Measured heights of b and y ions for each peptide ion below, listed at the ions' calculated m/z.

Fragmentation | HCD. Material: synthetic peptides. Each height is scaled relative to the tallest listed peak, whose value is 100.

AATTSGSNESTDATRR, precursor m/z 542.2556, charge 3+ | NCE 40
143.081 24 b2
175.119 16 y1
244.129 8 b3
252.156 16 y4^2
309.670 1 y5^2
331.220 1 y2
360.193 2 y6^2
403.709 17 y7^2
432.268 1 y3
468.231 24 y8^2
503.305 21 y4
525.252 8 y9^2
568.768 15 y10^2
597.279 47 y11^2
618.332 3 y5
640.795 100 y12^2
691.319 46 y13^2
719.379 2 y6
741.843 34 y14^2
777.361 3 y15^2
806.411 3 y7

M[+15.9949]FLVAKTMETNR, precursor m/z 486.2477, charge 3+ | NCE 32
175.119 36 y1
289.162 10 y2
295.111 27 b2
325.650 4 y5^2
376.174 4 y6^2
390.210 31 y3
408.195 21 b3
440.221 30 y7^2
475.740 40 y8^2
519.252 66 y4
525.274 37 y9^2
534.267 3 b9^2
581.816 32 y10^2
650.293 62 y5
655.350 16 y11^2
751.340 100 y6
807.443 4 b7
879.435 20 y7
950.472 30 y8
1049.541 6 y9

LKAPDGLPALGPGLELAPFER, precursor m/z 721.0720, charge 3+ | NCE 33
175.119 16 y1
226.119 2 y3^2
242.186 12 b2
274.645 16 y4^2
304.162 3 y2
310.164 2 y5^2
313.223 7 b3
348.208 1 b7^2
396.734 7 b8^2
410.276 4 b4
432.253 5 b9^2
451.230 6 y3
487.769 1 y8^2
488.795 1 b10^2
517.306 3 b11^2
525.303 2 b5
548.283 100 y4
564.806 52 y10^2
582.325 16 b6
593.317 13 y11^2
619.320 86 y5
649.859 2 y12^2
650.885 5 b14^2
695.409 30 b7
715.406 7 b15^2
732.404 80 y6
733.904 12 y14^2
771.948 1 b16^2
807.467 1 b17^2
861.446 74 y7
863.499 28 b9
974.531 15 y8
976.583 20 b10
1031.552 25 y9
1033.604 25 b11
1128.605 25 y10
1185.626 23 y11
1187.678 9 b13
1298.710 3 y12
1300.762 2 b14
1369.747 1 y13
1429.805 2 b15
1466.800 3 y14

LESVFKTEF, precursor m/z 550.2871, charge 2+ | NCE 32
166.086 41 y1
243.134 100 b2
295.129 3 y2
330.166 20 b3
396.177 8 y3
524.271 45 y4
576.303 1 b5
671.340 73 y5
770.408 14 y6
805.445 6 b7
857.440 75 y7
934.488 5 b8
986.483 18 y8

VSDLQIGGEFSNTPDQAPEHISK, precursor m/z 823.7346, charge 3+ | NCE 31
147.113 8 y1
187.108 19 b2
234.145 32 y2
302.135 100 b3
347.229 17 y3
355.695 6 y6^2
415.219 31 b4
455.243 1 y8^2
484.288 22 y4
512.757 1 y9^2
543.277 34 b5
561.283 33 y10^2
611.807 7 y11^2
613.330 4 y5
656.361 16 b6
668.828 3 y12^2
710.383 86 y6
713.383 4 b7
781.420 27 y7
785.878 8 y14^2
850.400 2 y15^2
878.910 4 y16^2
907.421 28 y17^2
909.479 14 y8
963.963 19 y18^2
1024.506 11 y9
1027.993 6 y19^2
1046.515 3 b10
1084.535 2 y20^2
1121.559 91 y10
1142.048 2 y21^2
1185.564 3 y22^2
1222.606 15 y11
1247.590 2 b12
1336.649 9 y12
1423.681 12 y13
1570.750 4 y14
1813.835 3 y17

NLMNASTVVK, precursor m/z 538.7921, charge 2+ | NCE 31
147.113 6 y1
228.134 33 b2
246.181 7 y2
345.250 6 y3
359.175 12 b3
425.229 1 y8^2
446.297 6 y4
533.329 10 y5
604.366 13 y6
718.409 61 y7
849.450 100 y8
962.534 2 y9

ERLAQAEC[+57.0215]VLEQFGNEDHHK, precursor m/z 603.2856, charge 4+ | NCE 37
147.113 73 y1
284.172 43 y2
299.669 16 b5^2
399.235 20 b3
399.709 8 b7^2
414.183 8 y10^3
421.231 50 y3
470.272 52 b4
536.258 20 y4
538.244 10 y13^3
598.331 100 b5
620.771 8 y10^2
665.300 16 y5
669.368 78 b6
677.313 28 y11^2
726.847 14 y12^2
779.343 19 y6
798.410 69 b7
806.862 11 y13^2
836.365 49 y7
958.441 20 b8
983.433 59 y8
1111.492 10 y9
1240.534 13 y10
1353.618 9 y11

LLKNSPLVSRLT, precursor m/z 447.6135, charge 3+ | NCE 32
120.066 2 y1
227.175 5 b2
233.150 1 y2
278.676 2 b5^2
288.179 2 y5^2
327.203 12 b6^2
355.270 1 b3
383.745 1 b7^2
389.251 3 y3
393.248 3 y7^2
469.313 2 b4
476.283 64 y4
554.846 1 b10^2
556.345 22 b5
557.833 9 y10^2
575.351 100 y5
611.388 1 b11^2
614.375 3 y11^2
653.398 4 b6
688.435 20 y6
766.482 8 b7
785.488 9 y7
872.520 5 y8
986.563 8 y9

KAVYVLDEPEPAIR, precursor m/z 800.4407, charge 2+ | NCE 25
175.119 21 y1
299.208 35 b3
456.293 44 y4
462.271 41 b4
561.340 67 b5
674.424 49 b6
682.388 85 y6
736.393 17 y13^2
789.451 47 b7
811.431 74 y7
918.493 45 b8
926.458 80 y8
1039.542 100 y9
1138.610 56 y10
1144.589 18 b10
1301.674 27 y11
1400.742 16 y12
1471.779 12 y13

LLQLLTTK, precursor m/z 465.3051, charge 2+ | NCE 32
147.113 9 y1
227.175 31 b2
231.650 1 y4^2
248.160 20 y2
349.208 38 y3
352.221 3 y6^2
355.234 23 b3
408.763 5 y7^2
462.292 28 y4
468.318 3 b4
575.376 49 y5
703.435 100 y6
816.519 35 y7

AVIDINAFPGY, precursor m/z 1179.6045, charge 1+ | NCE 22
171.113 1 b2
284.197 1 b3
336.155 16 y3
399.224 6 b4
483.224 17 y4
512.308 8 b5
554.261 1 y5
626.351 9 b6
668.304 6 y6
697.388 44 b7
781.388 2 y7
844.456 100 b8
896.415 1 y8
941.509 2 b9
1009.499 1 y9

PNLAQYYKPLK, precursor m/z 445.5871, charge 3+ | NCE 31
147.113 54 y1
179.128 2 y3^2
212.103 69 b2
243.176 2 y4^2
260.197 10 y2
324.708 6 y5^2
325.187 42 b3
357.250 100 y3
396.224 40 b4
406.239 9 y6^2
470.269 12 y7^2
485.345 33 y4
489.756 2 b8^2
505.787 31 y8^2
524.283 32 b5
538.282 7 b9^2
562.329 28 y9^2
594.824 3 b10^2
619.351 38 y10^2
648.408 40 y5
687.346 11 b6
811.471 42 y6
850.409 4 b7
939.530 19 y7
978.504 4 b8
1010.567 25 y8

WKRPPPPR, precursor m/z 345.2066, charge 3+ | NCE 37
158.094 5 b2^2
175.119 42 y1
233.642 10 y4^2
236.145 1 b3^2
272.172 28 y2
282.169 12 y5^2
333.198 1 b5^2
360.219 17 y6^2
369.224 44 y3
424.267 36 y7^2
466.277 41 y4
563.330 100 y5